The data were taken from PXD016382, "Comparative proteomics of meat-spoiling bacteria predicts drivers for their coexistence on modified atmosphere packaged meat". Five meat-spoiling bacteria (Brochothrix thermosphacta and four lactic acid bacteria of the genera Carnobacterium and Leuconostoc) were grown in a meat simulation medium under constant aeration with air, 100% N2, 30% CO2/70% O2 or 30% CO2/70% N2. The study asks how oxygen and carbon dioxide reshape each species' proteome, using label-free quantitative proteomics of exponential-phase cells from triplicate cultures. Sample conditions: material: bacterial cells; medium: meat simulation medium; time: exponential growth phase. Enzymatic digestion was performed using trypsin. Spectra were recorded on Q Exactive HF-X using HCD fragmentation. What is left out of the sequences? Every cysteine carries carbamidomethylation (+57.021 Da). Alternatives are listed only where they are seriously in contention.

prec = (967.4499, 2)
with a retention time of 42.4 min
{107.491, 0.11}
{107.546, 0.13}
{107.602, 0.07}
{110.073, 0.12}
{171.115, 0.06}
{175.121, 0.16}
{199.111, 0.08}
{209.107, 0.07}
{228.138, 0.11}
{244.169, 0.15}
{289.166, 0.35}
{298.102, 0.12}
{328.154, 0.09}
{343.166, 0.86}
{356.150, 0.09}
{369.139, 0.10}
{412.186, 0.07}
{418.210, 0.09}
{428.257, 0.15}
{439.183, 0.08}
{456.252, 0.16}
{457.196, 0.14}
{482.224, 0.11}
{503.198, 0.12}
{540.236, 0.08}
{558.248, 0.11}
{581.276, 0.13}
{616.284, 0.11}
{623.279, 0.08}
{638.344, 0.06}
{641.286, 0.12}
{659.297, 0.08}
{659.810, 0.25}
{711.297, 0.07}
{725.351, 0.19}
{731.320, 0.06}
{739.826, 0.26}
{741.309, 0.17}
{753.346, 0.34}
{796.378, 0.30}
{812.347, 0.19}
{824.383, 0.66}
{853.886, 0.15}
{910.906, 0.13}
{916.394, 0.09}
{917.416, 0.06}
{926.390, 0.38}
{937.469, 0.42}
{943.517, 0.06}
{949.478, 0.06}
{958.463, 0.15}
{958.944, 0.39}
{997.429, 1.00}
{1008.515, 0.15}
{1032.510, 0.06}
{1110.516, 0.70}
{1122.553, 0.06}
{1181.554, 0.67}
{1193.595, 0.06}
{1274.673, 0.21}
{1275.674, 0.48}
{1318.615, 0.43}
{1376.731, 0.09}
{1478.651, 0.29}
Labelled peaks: {"y1 +R": 175.121, "y2 +N": 289.166, "y3 +E": 418.210, "y4 +Y": 581.276, "y5 +C": 741.309, "y6 +A": 812.347, "y7 +N": 926.390, "y8 +A": 997.429, "y9 +I": 1110.516, "y10 +A": 1181.554, "y11 +H": 1318.615, "y11 2+": 659.810, "y12 +C": 1478.651, "y12 2+": 739.826, "y14 2+ +DI": 853.886, "y15 2+ +N": 910.906, "b2 +IN": 228.138, "b3 +D": 343.166, "b4 +I": 456.252, "b5 +C": 616.284, "b6 +H": 753.346, "b7 +A": 824.383, "b8 +I": 937.469, "b9 +A": 1008.515, "b10 +N": 1122.553, "b11 +A": 1193.595, "y12-NH3 2+": 731.320, "a4": 428.257, "a6": 725.351, "prec-NH3 2+": 958.944, "internal HA": 209.107, "internal CH": 298.102, "internal CHA": 369.139, "internal ICHA": 482.224, "internal NDIC": 503.198, "H immonium": 110.073}
Top hit: INDICHAIANACYENR (0.99)
Formula: C79H124N26O27S2 | Monoisotopic mass: 1932.8571 Da | Share of listed intensity explained: 75% | Bond coverage: 15 of 15 | Measured neutral mass: 1932.885 Da
Likely co-fragmented peptide: TPEETTPYATVSHFQPK (2+, m/z 966.99): b2 199.111, y2 244.169, b3 328.154, b4 457.196, b5 558.248, b6 659.297, y8 943.517, y11 1274.673